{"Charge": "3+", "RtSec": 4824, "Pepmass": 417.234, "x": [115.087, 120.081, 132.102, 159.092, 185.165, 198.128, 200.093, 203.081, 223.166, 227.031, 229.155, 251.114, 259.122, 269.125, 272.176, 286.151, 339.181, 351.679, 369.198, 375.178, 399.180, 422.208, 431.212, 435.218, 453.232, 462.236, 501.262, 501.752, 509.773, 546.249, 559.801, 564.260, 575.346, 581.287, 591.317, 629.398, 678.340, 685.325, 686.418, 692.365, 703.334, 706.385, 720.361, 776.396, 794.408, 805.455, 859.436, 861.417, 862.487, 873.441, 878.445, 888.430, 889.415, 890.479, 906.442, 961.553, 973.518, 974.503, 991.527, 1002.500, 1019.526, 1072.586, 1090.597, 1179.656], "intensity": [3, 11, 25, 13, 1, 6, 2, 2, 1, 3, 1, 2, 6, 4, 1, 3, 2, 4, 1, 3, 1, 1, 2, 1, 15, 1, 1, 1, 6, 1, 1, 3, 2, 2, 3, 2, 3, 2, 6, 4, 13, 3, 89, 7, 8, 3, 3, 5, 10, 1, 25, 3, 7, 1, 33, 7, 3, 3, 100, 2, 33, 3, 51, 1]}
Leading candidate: ERMFRWLVL
P(correct): 0.99
Molecular formula: C59H92N16O12S
Calculated monoisotopic mass: 1248.6801 Da
Matched intensity: 67%
Cleavages seen: 6 of 8
Taxon: Homo sapiens
Order not shown by the fragments: E1-R2, M3-F4
Peaks accounted for: 132.102 [y1]; 286.151 [b2]; 564.260 [b4]; 720.361 [b5]; 906.442 [b6]; 1019.526 [b7]; 559.801 [b8++]; 269.125 [b2-NH3]; 399.180 [b3-H2O]; 200.093 [b3-H2O++]; 546.249 [b4-H2O]; 703.334 [b5-NH3]; 351.679 [b5-H2O++]; 888.430 [b6-H2O]; 889.415 [b6-NH3]; 1002.500 [b7-NH3]; 501.262 [b7-H2O++]; 501.752 [b7-NH3++]; 692.365 [a5]; 878.445 [a6]; 991.527 [a7]; 435.218 [internal RMF]; 591.317 [internal RMFR]; 120.081 [F immonium]; 159.092 [W immonium]

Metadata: This one is from Homo sapiens. Conditions of this sample: material: lung tumor tissue; clinical group: non-small cell lung carcinoma; extract: MHC class I immunoprecipitation (W6/32), eluted peptides. Note that the peptides were measured with no protease digestion. The mass spectrometer used for acquisition was orbitrap.